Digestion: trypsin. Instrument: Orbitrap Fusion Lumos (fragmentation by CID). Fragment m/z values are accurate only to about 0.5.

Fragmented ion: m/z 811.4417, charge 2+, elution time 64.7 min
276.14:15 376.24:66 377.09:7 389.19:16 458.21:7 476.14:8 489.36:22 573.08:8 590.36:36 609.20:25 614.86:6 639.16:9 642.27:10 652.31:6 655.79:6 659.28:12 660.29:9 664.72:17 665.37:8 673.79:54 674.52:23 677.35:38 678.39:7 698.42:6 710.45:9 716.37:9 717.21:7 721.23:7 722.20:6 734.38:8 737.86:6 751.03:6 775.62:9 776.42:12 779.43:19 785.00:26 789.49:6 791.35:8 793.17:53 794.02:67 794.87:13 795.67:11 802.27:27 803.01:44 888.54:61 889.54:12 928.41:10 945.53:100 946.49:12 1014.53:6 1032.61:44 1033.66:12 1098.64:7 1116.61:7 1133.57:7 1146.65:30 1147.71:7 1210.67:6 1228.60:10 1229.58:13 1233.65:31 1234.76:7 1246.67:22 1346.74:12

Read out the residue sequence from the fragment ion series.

Converting the precursor at m/z 811.4417 (2+) to neutral mass gives 1620.869 Da.

y ladder, read from the C-terminal end, beginning with water plus a proton (19.018):
y1 376.24: +357.22 = K(+229.16)
y2 489.36: +113.12 = L/I
y3 590.36: +101.00 = T
y5 791.35: +200.99 = tentatively N + S, order unknown
y6 888.54: +97.19 = P
y7 945.53: +56.99 = G
y8 1032.61: +87.08 = S
y9 1146.65: +114.04 = N
y10 1233.65: +87.00 = S
y11 1346.74: +113.09 = L/I
Last y ion to MH+: 275.14 = tentatively C(+57.02) + D, or F + Q, or M(+15.99) + Q, order unknown

From a start of one proton (1.007), the b ions read from the N-terminal end:
b2 276.14: +275.13 = tentatively C(+57.02) + D, or F + Q, or M(+15.99) + Q, order unknown
b3 389.19: +113.05 = L/I
b4 476.14: +86.95 = S
b? 734.38: +258.24 = perhaps E + E
b? 1133.57: +399.19 = a stretch of undetermined residues
b? 1246.67: +113.10 = L/I
From the final b ion to the whole peptide (MH+ minus water): 357.20 = K(+229.16)

These singly charged ions give only part of the sequence: <275.13>LSNSGP<200.99>TLK(+229.16). I and L are not distinguished.

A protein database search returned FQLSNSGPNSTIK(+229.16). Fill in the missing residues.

275.13: FQ, 275.127 by calculation
200.99: NS, 201.075 by calculation
Calculated mass 1620.867 Da; observed 1620.869 Da.

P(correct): 99%
Explained peaks:
* 945.53 = y7
* 376.24 = y1
* 888.54 = y6
* 673.79 = y11 2+
* 1032.61 = y8
* 677.35 = b6 or y4
* 590.36 = y3
* 1233.65 = y10
* 1146.65 = y9
* 802.27 = parent-H2O 2+
* 1246.67 = b12
* 489.36 = y2
* 389.19 = b3
* 276.14 = b2
* 1229.58 = b12-NH3
* 889.54 = y6 isotope
* 946.49 = y7 isotope
* 1033.66 = y8 isotope
* 659.28 = b6-H2O
* 1346.74 = y11
* 928.41 = b9-NH3
* 1228.60 = b12-H2O
* 716.37 = b7-H2O
* 734.38 = b7
* 791.35 = y5
* 476.14 = b4
* 1234.76 = y10 isotope
* 1147.71 = y9 isotope
* 1133.57 = b11
* 458.21 = b4-H2O
* 1116.61 = b11-NH3
* 377.09 = y1 isotope
* 737.86 = y12 2+